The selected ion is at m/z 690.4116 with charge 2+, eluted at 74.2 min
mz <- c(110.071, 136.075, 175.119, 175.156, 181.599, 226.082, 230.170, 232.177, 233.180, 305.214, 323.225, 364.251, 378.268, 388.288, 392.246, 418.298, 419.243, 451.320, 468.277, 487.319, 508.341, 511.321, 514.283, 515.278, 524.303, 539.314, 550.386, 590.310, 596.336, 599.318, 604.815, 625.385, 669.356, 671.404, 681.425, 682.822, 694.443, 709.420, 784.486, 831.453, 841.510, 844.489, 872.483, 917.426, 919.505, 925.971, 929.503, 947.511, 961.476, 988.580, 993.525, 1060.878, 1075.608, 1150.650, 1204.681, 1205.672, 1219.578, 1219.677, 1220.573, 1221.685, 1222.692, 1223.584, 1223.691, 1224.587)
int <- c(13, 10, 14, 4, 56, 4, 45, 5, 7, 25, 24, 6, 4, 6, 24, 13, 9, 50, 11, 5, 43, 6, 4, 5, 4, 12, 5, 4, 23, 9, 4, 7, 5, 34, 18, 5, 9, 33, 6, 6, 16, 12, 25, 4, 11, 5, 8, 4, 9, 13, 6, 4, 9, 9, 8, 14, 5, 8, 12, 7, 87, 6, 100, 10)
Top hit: [+304.2071]-SFGLYGK[+304.2071]
Certainty: 0.99
Also possible: none in contention
Modifications: a TMTpro tag on the N-terminus and a TMTpro tag on K7 | Molecular formula: C53[13C]14H104N10[15N]4O16 | Precursor error: -1.4 ppm | Intensity explained: 37% | From protein: Glutathione S-transferase (Gstp3, Q8VC73) | Protein positions: 76-82 | Precursor neutral mass: 1378.809 Da | Stretches of unproven order: none
Ion assignments: 451.320: y1 | 508.341: y2 | 671.404: y3 | 709.420: b4 | 305.214: intact tag | 872.483: b5 | 392.246: b1 | 596.336: b3 | 681.425: a4 | 841.510: y5 | 988.580: y6 | 844.489: a5 | 539.314: b2 | 136.075: imm. Y | 929.503: b6 | 511.321: a2 | 364.251: a1 | 784.486: y4

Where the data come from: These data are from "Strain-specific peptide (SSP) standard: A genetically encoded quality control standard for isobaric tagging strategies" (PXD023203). Organism(s): Mus musculus. Conditions of this sample: material: liver; mixed channels: liver from 8 mouse strains (129S1/SvImJ, A/J, C57BL/6J, CAST/EiJ, NOD/ShiLtJ, NZO/HlLtJ, PWK/PhJ, WSB/EiJ). The digestion used trypsin. MS2 spectra: HCD, acquired on Orbitrap Eclipse.